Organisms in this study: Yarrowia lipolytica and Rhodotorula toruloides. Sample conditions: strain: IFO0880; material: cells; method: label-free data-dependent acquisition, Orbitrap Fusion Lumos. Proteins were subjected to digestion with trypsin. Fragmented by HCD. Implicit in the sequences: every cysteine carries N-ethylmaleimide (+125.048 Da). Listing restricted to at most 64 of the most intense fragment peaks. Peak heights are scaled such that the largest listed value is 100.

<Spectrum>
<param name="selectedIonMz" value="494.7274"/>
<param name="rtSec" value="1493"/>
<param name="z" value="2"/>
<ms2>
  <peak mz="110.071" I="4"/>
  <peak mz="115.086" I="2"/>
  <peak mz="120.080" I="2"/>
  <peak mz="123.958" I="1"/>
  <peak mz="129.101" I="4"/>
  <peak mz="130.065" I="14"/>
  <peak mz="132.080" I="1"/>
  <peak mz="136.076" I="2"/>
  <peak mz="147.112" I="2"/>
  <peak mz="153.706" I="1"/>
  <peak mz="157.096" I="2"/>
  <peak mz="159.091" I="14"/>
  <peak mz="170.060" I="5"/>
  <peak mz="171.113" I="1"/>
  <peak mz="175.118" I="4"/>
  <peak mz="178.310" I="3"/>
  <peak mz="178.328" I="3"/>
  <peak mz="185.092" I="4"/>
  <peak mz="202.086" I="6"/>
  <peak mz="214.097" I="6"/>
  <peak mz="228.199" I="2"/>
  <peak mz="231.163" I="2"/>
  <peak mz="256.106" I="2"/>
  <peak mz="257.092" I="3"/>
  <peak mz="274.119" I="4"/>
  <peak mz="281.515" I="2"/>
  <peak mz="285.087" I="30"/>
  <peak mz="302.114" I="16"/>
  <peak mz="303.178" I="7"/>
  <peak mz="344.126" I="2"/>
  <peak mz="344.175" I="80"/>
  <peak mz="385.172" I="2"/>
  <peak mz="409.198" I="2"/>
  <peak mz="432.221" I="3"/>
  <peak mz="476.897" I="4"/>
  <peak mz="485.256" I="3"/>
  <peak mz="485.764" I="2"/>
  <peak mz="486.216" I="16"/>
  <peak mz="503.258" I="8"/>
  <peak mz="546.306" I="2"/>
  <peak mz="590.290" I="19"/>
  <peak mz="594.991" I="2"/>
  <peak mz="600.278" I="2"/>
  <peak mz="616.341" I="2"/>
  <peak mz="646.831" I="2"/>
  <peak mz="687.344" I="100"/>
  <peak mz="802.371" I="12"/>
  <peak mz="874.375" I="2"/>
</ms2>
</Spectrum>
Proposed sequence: WDPSAEQR
Probability correct: 99%
Mods: none; Molecular formula: C42H61N13O15; Calculated mass: 987.4410 Da; Precursor error: -0.8 ppm; Explained intensity: 71%; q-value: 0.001; Measured neutral mass: 987.440 Da; Residues the ladder does not order: none
Assignments: 157.096: PS-CO internal | 159.091: imm(W) | 175.118: y1 | 185.092: PS internal | 274.119: a2 | 302.114: b2 | 303.178: y2 | 344.175: y6^2+ | 385.172: PSAE internal | 432.221: y3 | 486.216: prec-NH3^2+ | 503.258: y4 | 590.290: y5 | 687.344: y6 | 802.371: y7